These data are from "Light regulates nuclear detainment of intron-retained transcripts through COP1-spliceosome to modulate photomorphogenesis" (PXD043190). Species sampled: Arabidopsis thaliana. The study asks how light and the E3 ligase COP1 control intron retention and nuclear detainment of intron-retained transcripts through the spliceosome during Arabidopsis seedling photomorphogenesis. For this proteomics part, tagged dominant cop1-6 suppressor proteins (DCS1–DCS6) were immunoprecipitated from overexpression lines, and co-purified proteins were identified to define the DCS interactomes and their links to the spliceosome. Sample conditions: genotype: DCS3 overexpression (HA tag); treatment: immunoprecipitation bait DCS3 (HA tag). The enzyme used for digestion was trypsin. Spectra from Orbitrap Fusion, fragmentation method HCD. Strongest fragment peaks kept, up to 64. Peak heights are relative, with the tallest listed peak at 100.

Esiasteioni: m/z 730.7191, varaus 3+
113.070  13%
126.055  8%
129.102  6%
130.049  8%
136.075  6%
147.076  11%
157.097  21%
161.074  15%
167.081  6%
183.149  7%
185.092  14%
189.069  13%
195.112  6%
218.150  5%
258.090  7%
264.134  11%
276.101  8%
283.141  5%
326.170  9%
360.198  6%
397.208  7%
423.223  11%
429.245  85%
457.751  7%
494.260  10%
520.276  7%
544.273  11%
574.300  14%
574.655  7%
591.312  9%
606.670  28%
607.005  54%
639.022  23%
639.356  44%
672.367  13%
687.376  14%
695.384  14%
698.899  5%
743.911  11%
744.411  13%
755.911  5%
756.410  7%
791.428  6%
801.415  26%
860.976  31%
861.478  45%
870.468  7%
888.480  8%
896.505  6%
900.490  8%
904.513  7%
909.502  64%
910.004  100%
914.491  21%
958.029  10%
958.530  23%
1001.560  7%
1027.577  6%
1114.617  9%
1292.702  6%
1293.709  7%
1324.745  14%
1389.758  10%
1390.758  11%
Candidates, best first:
* GMSPPPLDAPLSIIEKDPNAK: 0.99
Chemical formula: C97H160N24O31S
Theoretical neutral mass: 2189.1402 Da
Bond coverage: 14 of 20
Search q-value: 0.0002
Protein's organism: Arabidopsis thaliana
Measured neutral mass: 2189.135 Da
Order not shown by the fragments: G1-M2, P6-L7, D8-A9, P10-L11, P18-N19, A20-K21
Peak labels:
113.070  13% "none"
126.055  8% "none"
129.102  6% "y1-H2O"
130.049  8% "none"
136.075  6% "none"
147.076  11% "none"
157.097  21% "none"
161.074  15% "a2"
167.081  6% "none"
183.149  7% "none"
185.092  14% "none"
189.069  13% "b2"
195.112  6% "none"
218.150  5% "y2"
258.090  7% "b3-H2O"
264.134  11% "none"
276.101  8% "b3"
283.141  5% "int PNA"
326.170  9% "int PLD"
360.198  6% "none"
397.208  7% "int PLDA"
423.223  11% "int PPLD"
429.245  85% "y4"
457.751  7% "y8++"
494.260  10% "int PPLDA"
520.276  7% "int PPPLD"
544.273  11% "y5"
574.300  14% "none"
574.655  7% "none"
591.312  9% "int PPPLDA"
606.670  28% "none"
607.005  54% "none"
639.022  23% "y18+++"
639.356  44% "y18+++ iso1"
672.367  13% "y6"
687.376  14% "none"
695.384  14% "none"
698.899  5% "none"
743.911  11% "none"
744.411  13% "none"
755.911  5% "y14++"
756.410  7% "y14++ iso1"
791.428  6% "none"
801.415  26% "y7"
860.976  31% "y16++"
861.478  45% "y16++ iso1"
870.468  7% "none"
888.480  8% "none"
896.505  6% "none"
900.490  8% "y17-H2O++"
904.513  7% "none"
909.502  64% "y17++"
910.004  100% "y17++ iso1"
914.491  21% "y8"
958.029  10% "y18++"
958.530  23% "y18++ iso1"
1001.560  7% "none"
1027.577  6% "y9"
1114.617  9% "y10"
1292.702  6% "none"
1293.709  7% "none"
1324.745  14% "y12"
1389.758  10% "none"
1390.758  11% "none"